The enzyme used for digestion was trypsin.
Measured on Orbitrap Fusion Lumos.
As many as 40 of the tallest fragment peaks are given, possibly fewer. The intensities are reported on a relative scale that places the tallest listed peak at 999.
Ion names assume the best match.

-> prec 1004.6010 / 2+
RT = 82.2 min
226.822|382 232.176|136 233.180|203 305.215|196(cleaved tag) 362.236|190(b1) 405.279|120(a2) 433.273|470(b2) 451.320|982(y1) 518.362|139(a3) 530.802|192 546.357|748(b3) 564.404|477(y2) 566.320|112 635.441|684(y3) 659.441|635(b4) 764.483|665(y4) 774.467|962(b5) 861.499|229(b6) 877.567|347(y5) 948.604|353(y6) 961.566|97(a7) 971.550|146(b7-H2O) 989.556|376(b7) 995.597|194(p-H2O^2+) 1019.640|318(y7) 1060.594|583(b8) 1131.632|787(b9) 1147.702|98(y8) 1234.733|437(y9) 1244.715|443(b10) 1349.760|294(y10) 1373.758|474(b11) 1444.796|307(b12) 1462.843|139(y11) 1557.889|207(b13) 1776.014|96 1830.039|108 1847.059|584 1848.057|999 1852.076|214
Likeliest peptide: [TMTpro]-GALIDSQAAIEALK[TMTpro] (0.99)
Theoretical neutral mass: 2007.1861 Da
Error: +0.7 ppm
Share of listed intensity explained: 80%
Cleavages seen: 13 of 13